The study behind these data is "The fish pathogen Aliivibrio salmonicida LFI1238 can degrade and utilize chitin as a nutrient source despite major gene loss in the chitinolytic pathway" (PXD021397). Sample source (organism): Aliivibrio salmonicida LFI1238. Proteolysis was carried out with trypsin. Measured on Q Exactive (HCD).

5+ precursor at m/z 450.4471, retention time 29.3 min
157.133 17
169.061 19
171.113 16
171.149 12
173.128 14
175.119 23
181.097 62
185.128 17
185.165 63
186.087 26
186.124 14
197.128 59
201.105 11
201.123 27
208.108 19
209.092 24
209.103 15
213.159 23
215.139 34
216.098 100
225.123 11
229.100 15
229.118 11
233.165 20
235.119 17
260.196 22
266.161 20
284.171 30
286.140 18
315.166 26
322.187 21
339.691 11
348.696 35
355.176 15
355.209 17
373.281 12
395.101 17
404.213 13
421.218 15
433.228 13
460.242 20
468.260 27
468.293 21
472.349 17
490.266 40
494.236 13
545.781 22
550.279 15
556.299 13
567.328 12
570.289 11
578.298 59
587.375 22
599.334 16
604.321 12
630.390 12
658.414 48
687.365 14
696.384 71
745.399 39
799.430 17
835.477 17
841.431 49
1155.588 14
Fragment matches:
284.171 → y2
355.209 → y3
468.293 → y4
599.334 → y5
696.384 → y6
348.696 → y6^2
216.098 → b2
315.166 → b3
1155.588 → b11
578.298 → b11^2
266.161 → y2-H2O
404.213 → y7-NH3^2
286.140 → internal-IGD
322.187 → internal-IHA
550.279 → internal-PMLAH
556.299 → internal-PHIHA
Best candidate: TNVPHIHAIGDIVGQPMLAHK
Confidence: highly likely, 90%
Alternatives: none found
Mods: none | Formula: C100H162N30O27S | Calculated monoisotopic mass: 2247.1946 Da | Mass error: +2.0 ppm | Share of listed intensity explained: 31% | Bond coverage: 8 of 20 | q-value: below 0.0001 | Observed mass: 2247.199 Da